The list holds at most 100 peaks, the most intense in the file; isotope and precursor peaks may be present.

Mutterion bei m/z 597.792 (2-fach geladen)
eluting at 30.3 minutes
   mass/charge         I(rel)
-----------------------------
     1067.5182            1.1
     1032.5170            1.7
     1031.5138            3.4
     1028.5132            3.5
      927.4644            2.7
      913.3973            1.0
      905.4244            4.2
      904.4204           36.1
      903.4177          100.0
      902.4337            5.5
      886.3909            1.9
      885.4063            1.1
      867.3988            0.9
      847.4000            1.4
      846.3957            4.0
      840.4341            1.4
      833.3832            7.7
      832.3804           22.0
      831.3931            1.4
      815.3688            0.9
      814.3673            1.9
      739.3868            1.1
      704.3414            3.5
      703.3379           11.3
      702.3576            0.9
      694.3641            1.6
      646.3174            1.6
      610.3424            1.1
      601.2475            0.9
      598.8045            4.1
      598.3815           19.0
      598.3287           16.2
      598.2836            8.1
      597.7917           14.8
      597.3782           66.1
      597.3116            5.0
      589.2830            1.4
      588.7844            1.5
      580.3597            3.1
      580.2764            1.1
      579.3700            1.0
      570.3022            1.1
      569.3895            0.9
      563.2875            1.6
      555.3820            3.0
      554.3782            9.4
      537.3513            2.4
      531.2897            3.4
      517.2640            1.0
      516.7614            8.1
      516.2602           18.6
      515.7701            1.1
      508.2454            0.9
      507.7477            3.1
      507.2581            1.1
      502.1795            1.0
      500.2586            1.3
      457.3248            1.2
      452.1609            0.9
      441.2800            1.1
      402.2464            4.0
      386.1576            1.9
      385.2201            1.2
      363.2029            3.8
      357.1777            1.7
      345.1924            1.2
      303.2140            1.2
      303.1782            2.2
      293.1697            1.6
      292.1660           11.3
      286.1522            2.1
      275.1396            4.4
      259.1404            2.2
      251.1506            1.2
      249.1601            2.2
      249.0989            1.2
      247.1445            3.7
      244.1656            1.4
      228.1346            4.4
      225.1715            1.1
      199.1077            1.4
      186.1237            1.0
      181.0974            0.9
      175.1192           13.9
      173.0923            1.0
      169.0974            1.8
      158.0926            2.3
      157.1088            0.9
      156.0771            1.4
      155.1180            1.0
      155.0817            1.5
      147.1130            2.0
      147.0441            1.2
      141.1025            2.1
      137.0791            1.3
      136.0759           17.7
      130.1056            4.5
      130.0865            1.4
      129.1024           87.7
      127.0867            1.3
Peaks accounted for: 175.1192 (y1 +R), 303.1782 (y2 +Q), 402.2464 (y3 +V), 531.2897 (y4 +E), 703.3379 (y5 +D(+57.02)), 832.3804 (y6 +E), 903.4177 (y7 +A), 1031.5138 (y8 +K), 516.2602 (y8++), 292.1660 (b2 +YK), 363.2029 (b3 +A), 157.1088 (y1-H2O), 158.0926 (y1-NH3), 286.1522 (y2-NH3), 385.2201 (y3-NH3), 814.3673 (y6-H2O), 885.4063 (y7-H2O), 886.3909 (y7-NH3), 507.2581 (y8-H2O++), 507.7477 (y8-NH3++), 275.1396 (b2-NH3), 345.1924 (b3-H2O), 588.7844 (precursor-H2O++), 597.7917 (precursor++), 228.1346 (int VQ), 357.1777 (int EVQ), 502.1795 (int AED(+57.02)E), 136.0759 (imm. Y), 137.0791 (imm. Y M+1), 293.1697 (b2 M+1), 508.2454 (y8-NH3++ M+1), 516.7614 (y8++ M+1), 517.2640 (y8++ M+2), 589.2830 (precursor-H2O++ M+1), 704.3414 (y5 M+1), 815.3688 (y6-H2O M+1), 833.3832 (y6 M+1), 904.4204 (y7 M+1), 905.4244 (y7 M+2), 1032.5170 (y8 M+1)
Interpretation: YKAED(+57.02)EVQR, low, 60%; alternatively YKAEDE(+57.02)VQR, very low, 15%; alternatively something else, very low, 25%
The fragments leave the site open.
Neutral mass: 1193.569 Da

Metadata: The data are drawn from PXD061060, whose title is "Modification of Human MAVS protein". Species of origin: Homo sapiens. Sample conditions: strain: HEK293; material: immunoprecipitated MAVS protein gel band; genotype: MAVS overexpression (plasmid transfection); time: 24 h after transfection; extract: MAVS immunoprecipitation, in-gel trypsin digest. The digest was prepared with trypsin. Instrument and fragmentation method: Orbitrap Exploris 480, HCD.